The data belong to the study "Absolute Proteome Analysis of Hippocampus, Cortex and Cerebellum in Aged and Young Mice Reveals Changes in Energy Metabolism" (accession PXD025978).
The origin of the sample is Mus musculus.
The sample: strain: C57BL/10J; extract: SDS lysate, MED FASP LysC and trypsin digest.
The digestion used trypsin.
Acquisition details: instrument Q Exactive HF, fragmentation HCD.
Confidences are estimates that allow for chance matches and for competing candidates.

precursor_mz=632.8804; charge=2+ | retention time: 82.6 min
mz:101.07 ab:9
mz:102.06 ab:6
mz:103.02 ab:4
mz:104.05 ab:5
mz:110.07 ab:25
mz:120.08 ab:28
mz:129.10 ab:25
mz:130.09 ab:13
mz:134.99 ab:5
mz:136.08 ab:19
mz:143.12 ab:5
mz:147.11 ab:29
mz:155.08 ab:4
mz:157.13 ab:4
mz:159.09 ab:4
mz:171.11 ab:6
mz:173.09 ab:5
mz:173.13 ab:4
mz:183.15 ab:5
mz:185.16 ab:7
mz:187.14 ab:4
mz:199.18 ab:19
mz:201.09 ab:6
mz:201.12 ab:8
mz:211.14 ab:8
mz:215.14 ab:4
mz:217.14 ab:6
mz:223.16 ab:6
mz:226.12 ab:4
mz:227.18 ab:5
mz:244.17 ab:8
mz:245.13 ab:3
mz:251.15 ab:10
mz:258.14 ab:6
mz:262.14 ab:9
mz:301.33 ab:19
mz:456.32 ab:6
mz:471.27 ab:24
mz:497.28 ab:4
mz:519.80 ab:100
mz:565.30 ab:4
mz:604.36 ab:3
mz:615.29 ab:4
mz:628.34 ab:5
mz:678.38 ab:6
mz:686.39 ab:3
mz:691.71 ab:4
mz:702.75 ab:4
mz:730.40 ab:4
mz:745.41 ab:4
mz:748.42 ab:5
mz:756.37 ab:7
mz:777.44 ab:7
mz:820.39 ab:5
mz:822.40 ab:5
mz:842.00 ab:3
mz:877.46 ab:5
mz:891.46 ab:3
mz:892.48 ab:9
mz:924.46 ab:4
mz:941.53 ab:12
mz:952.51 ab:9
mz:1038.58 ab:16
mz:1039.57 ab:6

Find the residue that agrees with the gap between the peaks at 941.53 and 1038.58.
For a gap of 97.05, the match is proline (P), with residue mass 97.05.

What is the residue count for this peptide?
A total of 11 residues.

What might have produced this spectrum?
LLPPQEILVDK
ID confidence: 99%
Next best: none close

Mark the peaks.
{"147.11": "y1", "262.14": "y2", "941.53": "y8", "471.27": "y8^2", "1038.58": "y9", "519.80": "y9^2", "227.18": "b2", "678.38": "b6", "129.10": "y1-H2O", "130.09": "y1-NH3", "199.18": "a2", "101.07": "Imm-Q", "102.06": "Imm-E"}